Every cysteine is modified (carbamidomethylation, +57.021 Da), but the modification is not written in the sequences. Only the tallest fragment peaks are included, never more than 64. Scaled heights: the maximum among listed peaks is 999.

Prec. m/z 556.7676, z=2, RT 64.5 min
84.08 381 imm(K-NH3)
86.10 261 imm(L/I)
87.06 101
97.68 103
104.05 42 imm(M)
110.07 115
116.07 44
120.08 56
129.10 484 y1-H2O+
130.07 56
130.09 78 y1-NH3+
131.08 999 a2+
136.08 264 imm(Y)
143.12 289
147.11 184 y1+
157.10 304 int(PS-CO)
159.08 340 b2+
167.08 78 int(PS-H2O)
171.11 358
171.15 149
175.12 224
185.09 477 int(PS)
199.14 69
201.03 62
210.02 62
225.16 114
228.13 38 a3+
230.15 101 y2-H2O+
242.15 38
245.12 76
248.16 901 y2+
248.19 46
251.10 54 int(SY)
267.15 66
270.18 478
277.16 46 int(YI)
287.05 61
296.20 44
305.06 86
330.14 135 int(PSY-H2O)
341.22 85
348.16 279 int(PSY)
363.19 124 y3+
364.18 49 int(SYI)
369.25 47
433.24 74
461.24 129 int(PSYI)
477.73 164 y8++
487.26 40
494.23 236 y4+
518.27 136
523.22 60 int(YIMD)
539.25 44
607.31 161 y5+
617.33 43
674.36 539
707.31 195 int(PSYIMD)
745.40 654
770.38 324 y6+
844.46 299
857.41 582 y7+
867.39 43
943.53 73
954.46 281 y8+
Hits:
#1 SAPSYIMDTK	confident
Calculated mass: 1111.5220 Da
Mass error: -1.2 ppm
Intensity explained: 62%
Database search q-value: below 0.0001
From protein: Letm1 RBD domain-containing protein (LtaPh_2117900, A0A640KLU7)
Species: Leishmania tarentolae
Precursor neutral mass: 1111.521 Da
Order not fixed by the main ion series: S1-A2
Probably mixed in: GIVVAGVTNGAR (2+), giving b2+ 171.11, y1+ 175.12, b3+ 270.18, b4+ 369.25, y5+ 518.27, y7+ 674.36, y8+ 745.40, y9+ 844.46, y10+ 943.53

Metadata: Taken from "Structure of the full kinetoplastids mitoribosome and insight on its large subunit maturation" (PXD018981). Species in the dataset: Leishmania tarentolae and Trypanosoma cruzi cruzi. The peptides come from proteins digested with trypsin. Note that the data were acquired on Q Exactive with HCD fragmentation.